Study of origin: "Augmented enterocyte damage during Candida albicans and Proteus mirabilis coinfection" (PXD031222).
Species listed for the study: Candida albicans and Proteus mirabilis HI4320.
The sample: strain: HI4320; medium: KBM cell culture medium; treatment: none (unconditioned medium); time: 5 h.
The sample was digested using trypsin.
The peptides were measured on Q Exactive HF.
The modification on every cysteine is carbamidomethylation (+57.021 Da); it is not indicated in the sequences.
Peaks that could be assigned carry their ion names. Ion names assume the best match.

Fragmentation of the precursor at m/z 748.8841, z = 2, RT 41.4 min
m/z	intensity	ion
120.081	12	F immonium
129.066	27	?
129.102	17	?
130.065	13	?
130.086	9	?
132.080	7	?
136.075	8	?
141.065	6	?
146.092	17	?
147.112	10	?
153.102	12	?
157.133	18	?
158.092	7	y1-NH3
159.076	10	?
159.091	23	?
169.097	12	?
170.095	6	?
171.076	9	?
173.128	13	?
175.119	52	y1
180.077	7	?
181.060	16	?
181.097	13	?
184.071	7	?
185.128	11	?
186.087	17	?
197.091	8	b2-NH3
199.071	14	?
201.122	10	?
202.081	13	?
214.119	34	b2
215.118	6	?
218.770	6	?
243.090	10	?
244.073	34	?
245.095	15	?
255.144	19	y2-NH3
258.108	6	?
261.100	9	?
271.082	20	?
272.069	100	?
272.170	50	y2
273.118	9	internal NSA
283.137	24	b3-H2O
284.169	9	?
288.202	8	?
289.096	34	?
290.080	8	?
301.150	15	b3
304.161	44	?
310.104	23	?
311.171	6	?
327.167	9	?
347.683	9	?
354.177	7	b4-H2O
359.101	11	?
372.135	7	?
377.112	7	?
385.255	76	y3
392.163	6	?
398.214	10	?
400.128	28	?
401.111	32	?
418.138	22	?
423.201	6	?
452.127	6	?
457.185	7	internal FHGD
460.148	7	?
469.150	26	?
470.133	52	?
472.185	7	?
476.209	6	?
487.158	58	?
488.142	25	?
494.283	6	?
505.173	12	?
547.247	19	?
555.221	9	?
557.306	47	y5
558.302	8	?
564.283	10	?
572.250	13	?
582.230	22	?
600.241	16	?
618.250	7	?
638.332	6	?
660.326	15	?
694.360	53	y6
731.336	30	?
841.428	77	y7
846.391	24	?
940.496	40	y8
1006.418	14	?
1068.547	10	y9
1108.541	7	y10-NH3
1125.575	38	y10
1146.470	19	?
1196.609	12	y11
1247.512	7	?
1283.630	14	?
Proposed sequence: VNSAGQVFHGDIPR (confidence 99%)
Mods: none; Elemental formula: C65H101N21O20; Mass error: +0.3 ppm; Share of listed intensity explained: 33%; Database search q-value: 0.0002; From protein: PTS system glucose-specific EIICB component (ptsG, B4F2E0); Location: 226-239; Taxon: Proteus mirabilis; Termini: one end was not made by the enzyme; Order not fixed by the main ion series: V1-N2, G10-D11